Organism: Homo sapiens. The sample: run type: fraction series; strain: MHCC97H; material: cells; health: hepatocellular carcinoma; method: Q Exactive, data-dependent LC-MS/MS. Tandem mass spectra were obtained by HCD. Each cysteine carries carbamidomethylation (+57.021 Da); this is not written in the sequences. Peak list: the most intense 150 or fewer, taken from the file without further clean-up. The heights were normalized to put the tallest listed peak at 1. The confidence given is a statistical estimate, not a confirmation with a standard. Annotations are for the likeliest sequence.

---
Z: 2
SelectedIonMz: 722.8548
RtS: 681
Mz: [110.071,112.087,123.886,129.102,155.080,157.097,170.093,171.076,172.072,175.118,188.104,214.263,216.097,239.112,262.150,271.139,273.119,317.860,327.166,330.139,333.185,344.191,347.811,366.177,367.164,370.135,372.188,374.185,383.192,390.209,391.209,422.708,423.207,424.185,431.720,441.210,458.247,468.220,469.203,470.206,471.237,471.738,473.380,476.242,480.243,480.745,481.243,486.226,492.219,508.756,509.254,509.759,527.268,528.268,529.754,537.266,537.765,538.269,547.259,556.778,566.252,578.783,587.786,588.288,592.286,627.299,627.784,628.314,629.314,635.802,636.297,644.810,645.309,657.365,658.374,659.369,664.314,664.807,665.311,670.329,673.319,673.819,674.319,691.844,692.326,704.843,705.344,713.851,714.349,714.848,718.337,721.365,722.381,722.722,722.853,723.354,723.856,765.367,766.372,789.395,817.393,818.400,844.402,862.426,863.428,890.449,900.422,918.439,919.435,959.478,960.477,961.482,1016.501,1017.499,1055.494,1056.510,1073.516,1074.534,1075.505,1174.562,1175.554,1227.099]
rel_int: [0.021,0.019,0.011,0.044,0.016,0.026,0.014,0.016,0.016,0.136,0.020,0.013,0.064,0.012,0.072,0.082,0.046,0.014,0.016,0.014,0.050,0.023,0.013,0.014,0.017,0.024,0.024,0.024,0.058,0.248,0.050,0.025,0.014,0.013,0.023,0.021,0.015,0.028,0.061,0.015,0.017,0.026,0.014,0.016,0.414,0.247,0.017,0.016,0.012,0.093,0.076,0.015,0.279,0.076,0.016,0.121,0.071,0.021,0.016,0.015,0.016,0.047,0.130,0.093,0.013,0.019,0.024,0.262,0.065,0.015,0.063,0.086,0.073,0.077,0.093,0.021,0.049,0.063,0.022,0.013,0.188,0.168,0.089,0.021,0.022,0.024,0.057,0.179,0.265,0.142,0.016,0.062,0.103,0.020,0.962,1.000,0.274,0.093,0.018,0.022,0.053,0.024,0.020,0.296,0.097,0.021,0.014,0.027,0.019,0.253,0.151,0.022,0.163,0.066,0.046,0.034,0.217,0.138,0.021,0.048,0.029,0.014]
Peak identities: 175.12 y1, 262.15 y2, 333.19 y3, 390.21 y4, 527.27 y5, 628.31 y6, 765.37 y7, 383.19 y7(2+), 862.43 y8, 431.72 y8(2+), 959.48 y9, 480.24 y9(2+), 1016.50 y10, 508.76 y10(2+), 1073.52 y11, 537.27 y11(2+), 1174.56 y12, 587.79 y12(2+), 644.81 y13(2+), 673.32 y14(2+), 157.10 b2, 271.14 b3, 372.19 b4, 486.23 b6, 817.39 b9, 918.44 b10, 1055.49 b11, 592.29 b13(2+), 635.80 b14(2+), 374.19 y7-18(2+), 422.71 y8-18(2+), 471.24 y9-18(2+), 578.78 y12-18(2+), 636.30 y13-17(2+), 664.31 y14-18(2+), 664.81 y14-17(2+), 468.22 b6-18, 469.20 b6-17, 566.25 b7-17, 900.42 b10-18, 129.10 a2, 344.19 a4, 789.40 a9, 890.45 a10, 713.85 precursor-18(2+), 714.35 precursor-17(2+), 722.85 precursor(2+), 155.08 int(GP), 172.07 int(GN), 188.10 int(NT-28), 216.10 int(NT), 239.11 int(HT), 273.12 int(GNT), 330.14 int(GNTG), 627.30 int(PPHTHG), 110.07 imm(H), 112.09 imm(R-17), 391.21 y4 iso1, 423.21 y8-18(2+) iso1, 470.21 b6-17 iso1, 480.75 y9(2+) iso1, 481.24 y9(2+) iso2, 509.25 y10(2+) iso1, 509.76 y10(2+) iso2, 528.27 y5 iso1, 537.77 y11(2+) iso1, 538.27 y11(2+) iso2, 588.29 y12(2+) iso1, 629.31 y6 iso1, 645.31 y13(2+) iso1, 665.31 y14-17(2+) iso1, 673.82 y14(2+) iso1, 674.32 y14(2+) iso2, 714.85 precursor-17(2+) iso1, 723.35 precursor(2+) iso1, 723.86 precursor(2+) iso2, 766.37 y7 iso1, 818.40 b9 iso1, 863.43 y8 iso1, 919.44 b10 iso1, 960.48 y9 iso1, 961.48 y9 iso2, 1017.50 y10 iso1
Proposed peptides:
  VGNTGGPPHTHGASR (high)
Modified residues: none | Chemical formula: C59H93N23O20 | Precursor mass error: -1.2 ppm | Bonds covered: 14 of 14 | Protein's organism: Homo sapiens | Precursor neutral mass: 1443.695 Da | Order taken from the database: none